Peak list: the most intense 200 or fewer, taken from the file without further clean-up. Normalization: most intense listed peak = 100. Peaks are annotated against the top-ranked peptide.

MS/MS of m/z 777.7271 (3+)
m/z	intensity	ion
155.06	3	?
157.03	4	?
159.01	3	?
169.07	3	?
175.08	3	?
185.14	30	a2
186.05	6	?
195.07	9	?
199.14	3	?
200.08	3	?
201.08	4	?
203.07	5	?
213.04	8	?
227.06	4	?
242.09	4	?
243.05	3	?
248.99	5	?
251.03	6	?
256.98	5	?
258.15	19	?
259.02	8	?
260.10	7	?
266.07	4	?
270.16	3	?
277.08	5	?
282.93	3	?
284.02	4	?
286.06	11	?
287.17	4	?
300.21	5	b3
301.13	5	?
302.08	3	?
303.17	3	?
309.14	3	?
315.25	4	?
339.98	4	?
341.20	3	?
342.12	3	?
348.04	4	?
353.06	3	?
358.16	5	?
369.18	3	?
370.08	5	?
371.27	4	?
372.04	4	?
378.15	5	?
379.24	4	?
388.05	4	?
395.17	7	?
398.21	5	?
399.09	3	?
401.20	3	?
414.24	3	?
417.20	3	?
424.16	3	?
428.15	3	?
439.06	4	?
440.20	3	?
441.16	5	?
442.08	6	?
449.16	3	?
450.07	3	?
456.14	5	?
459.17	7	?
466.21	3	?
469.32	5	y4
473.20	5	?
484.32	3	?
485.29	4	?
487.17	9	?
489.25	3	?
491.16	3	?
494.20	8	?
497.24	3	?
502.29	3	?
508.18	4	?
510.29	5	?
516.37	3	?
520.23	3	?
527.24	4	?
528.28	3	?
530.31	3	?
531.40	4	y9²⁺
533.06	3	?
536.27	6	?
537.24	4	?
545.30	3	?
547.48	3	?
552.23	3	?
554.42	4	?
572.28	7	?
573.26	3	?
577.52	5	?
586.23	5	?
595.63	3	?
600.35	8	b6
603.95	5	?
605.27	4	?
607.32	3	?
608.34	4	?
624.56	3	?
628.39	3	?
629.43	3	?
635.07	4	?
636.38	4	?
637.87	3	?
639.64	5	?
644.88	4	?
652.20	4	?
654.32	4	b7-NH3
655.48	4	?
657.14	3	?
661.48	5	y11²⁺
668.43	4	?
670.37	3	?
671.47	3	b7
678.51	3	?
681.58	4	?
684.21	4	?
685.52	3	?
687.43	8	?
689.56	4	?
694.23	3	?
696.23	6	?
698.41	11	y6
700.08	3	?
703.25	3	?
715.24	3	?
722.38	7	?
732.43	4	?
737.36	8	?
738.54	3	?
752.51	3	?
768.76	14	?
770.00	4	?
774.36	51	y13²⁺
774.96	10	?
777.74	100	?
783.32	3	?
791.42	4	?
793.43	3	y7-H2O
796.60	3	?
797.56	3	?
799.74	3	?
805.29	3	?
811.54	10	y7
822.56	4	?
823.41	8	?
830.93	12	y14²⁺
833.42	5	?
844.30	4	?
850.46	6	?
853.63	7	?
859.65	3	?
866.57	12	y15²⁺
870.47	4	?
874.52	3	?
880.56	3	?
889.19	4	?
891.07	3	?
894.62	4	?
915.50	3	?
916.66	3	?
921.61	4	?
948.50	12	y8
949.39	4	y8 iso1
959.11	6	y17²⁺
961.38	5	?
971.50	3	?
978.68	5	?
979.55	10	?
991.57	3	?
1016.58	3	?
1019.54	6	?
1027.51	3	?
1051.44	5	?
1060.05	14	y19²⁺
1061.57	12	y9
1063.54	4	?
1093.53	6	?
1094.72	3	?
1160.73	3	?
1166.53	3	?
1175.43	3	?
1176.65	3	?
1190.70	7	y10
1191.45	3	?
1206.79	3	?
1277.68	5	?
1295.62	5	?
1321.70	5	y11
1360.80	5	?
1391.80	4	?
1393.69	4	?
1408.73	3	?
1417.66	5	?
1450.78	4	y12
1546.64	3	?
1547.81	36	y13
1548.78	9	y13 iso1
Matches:
1. LVSDGQALPEMEIHLQTNAEK[Label:13C(6)15N(2)]: 99%
Mods: a heavy SILAC label on K21; Chemical formula: C93[13C]6H163N25[15N]2O35S; Theoretical neutral mass: 2330.1668 Da; Backbone bonds with an ion: 14 of 20; Source protein: Heat shock protein 75 kDa, mitochondrial (TRAP1, Q12931); Protein's organism: Homo sapiens

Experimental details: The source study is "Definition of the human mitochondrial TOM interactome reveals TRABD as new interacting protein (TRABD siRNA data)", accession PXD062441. The sample analysed here came from Homo sapiens. The protease here was trypsin. Recorded with HCD fragmentation (instrument: Orbitrap Ascend). Low-resolution MS/MS; allow 0.5 m/z on fragment masses.